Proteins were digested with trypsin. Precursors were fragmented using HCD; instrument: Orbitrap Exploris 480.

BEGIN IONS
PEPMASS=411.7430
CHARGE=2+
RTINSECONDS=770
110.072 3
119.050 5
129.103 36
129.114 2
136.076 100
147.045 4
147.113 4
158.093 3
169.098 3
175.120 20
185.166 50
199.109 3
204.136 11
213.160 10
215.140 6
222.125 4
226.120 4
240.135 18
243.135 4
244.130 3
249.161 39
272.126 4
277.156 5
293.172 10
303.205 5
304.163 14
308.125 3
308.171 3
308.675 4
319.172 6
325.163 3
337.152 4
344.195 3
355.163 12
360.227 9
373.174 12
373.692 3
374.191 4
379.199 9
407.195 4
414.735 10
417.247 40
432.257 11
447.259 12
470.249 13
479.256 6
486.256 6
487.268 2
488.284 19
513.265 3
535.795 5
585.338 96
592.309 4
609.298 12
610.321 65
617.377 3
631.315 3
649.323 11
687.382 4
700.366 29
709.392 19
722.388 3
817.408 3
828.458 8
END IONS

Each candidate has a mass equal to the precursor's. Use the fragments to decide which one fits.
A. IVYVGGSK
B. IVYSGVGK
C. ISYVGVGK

IVYSGVGK, choice B. A count of matched b and y ions gives 5 for A, 8 for B and 5 for C.

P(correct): 99%
Labelled peaks: y1 147.113 | y2 204.136 | y3 303.205 | y4 360.227 | y5 447.259 | y6 610.321 | y7 709.392 | b2 213.160 | y1-H2O 129.103 | y6-H2O 592.309 | a2 185.166 | internal SGV-H2O 226.120 | internal SGV 244.130 | internal YSG 308.125 | internal VYSG 407.195 | immonium Y 136.076
Likely also present: YIEKDPALER [z=3] - y1 175.120 | b2 277.156 | y2 304.163 | y3 417.247 | y4 488.284 | y5 585.338 | b5 649.323 | y6 700.366 | b7 817.408 | y7 828.458